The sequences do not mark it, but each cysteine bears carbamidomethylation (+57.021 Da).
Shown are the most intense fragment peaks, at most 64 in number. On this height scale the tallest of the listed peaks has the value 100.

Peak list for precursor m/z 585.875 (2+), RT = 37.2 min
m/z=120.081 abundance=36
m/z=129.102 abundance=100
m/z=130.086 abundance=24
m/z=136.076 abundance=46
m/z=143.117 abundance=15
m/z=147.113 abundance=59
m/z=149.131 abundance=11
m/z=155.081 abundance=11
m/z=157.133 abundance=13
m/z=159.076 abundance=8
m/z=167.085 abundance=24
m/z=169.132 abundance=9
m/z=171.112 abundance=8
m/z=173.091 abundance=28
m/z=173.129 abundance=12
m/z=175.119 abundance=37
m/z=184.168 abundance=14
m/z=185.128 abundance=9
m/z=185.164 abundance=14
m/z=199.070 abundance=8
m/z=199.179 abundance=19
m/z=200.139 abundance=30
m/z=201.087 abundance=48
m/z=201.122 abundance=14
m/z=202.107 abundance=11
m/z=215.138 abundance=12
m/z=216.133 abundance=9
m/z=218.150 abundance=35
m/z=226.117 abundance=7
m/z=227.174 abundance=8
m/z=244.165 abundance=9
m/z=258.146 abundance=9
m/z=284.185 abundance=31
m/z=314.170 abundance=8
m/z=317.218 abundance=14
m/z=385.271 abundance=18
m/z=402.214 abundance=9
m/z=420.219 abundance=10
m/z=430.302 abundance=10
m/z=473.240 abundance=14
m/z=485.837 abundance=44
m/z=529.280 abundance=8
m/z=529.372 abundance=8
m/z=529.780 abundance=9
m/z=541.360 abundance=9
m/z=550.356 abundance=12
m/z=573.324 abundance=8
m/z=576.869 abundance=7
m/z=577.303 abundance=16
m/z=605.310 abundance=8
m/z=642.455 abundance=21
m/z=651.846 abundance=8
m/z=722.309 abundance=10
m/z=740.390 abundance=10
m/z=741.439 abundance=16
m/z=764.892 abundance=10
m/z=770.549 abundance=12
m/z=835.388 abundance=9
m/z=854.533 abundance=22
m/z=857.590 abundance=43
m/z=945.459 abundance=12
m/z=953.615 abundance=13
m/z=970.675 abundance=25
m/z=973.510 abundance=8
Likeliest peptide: AELSKLVIVAK [very high, 99%]
Mods: none | Explained intensity: 52% | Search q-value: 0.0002 | Organism: Homo sapiens | Neutral mass: 1169.735 Da | Order taken from the database: none
Identified fragments:
m/z=120.081 abundance=36 annotation=n/a
m/z=129.102 abundance=100 annotation=y1-18
m/z=130.086 abundance=24 annotation=y1-17
m/z=136.076 abundance=46 annotation=n/a
m/z=143.117 abundance=15 annotation=int. VA-28
m/z=147.113 abundance=59 annotation=y1
m/z=149.131 abundance=11 annotation=n/a
m/z=155.081 abundance=11 annotation=n/a
m/z=157.133 abundance=13 annotation=n/a
m/z=159.076 abundance=8 annotation=n/a
m/z=167.085 abundance=24 annotation=n/a
m/z=169.132 abundance=9 annotation=n/a
m/z=171.112 abundance=8 annotation=int. VA
m/z=173.091 abundance=28 annotation=a2
m/z=173.129 abundance=12 annotation=n/a
m/z=175.119 abundance=37 annotation=n/a
m/z=184.168 abundance=14 annotation=n/a
m/z=185.128 abundance=9 annotation=n/a
m/z=185.164 abundance=14 annotation=n/a
m/z=199.070 abundance=8 annotation=n/a
m/z=199.179 abundance=19 annotation=n/a
m/z=200.139 abundance=30 annotation=y2-18
m/z=201.087 abundance=48 annotation=b2
m/z=201.122 abundance=14 annotation=y2-17
m/z=202.107 abundance=11 annotation=n/a
m/z=215.138 abundance=12 annotation=n/a
m/z=216.133 abundance=9 annotation=int. SK
m/z=218.150 abundance=35 annotation=y2
m/z=226.117 abundance=7 annotation=n/a
m/z=227.174 abundance=8 annotation=n/a
m/z=244.165 abundance=9 annotation=n/a
m/z=258.146 abundance=9 annotation=n/a
m/z=284.185 abundance=31 annotation=n/a
m/z=314.170 abundance=8 annotation=b3
m/z=317.218 abundance=14 annotation=y3
m/z=385.271 abundance=18 annotation=n/a
m/z=402.214 abundance=9 annotation=n/a
m/z=420.219 abundance=10 annotation=n/a
m/z=430.302 abundance=10 annotation=y4
m/z=473.240 abundance=14 annotation=n/a
m/z=485.837 abundance=44 annotation=y9^2+
m/z=529.280 abundance=8 annotation=n/a
m/z=529.372 abundance=8 annotation=y5
m/z=529.780 abundance=9 annotation=n/a
m/z=541.360 abundance=9 annotation=y10-18^2+
m/z=550.356 abundance=12 annotation=y10^2+
m/z=573.324 abundance=8 annotation=n/a
m/z=576.869 abundance=7 annotation=p-18^2+
m/z=577.303 abundance=16 annotation=n/a
m/z=605.310 abundance=8 annotation=n/a
m/z=642.455 abundance=21 annotation=y6
m/z=651.846 abundance=8 annotation=n/a
m/z=722.309 abundance=10 annotation=n/a
m/z=740.390 abundance=10 annotation=n/a
m/z=741.439 abundance=16 annotation=n/a
m/z=764.892 abundance=10 annotation=n/a
m/z=770.549 abundance=12 annotation=y7
m/z=835.388 abundance=9 annotation=n/a
m/z=854.533 abundance=22 annotation=b8
m/z=857.590 abundance=43 annotation=y8
m/z=945.459 abundance=12 annotation=n/a
m/z=953.615 abundance=13 annotation=n/a
m/z=970.675 abundance=25 annotation=y9
m/z=973.510 abundance=8 annotation=n/a

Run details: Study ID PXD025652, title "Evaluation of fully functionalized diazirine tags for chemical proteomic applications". Source organism: Homo sapiens. For digestion, trypsin was used. Tandem mass spectra were obtained on Orbitrap Fusion Lumos by means of HCD fragmentation.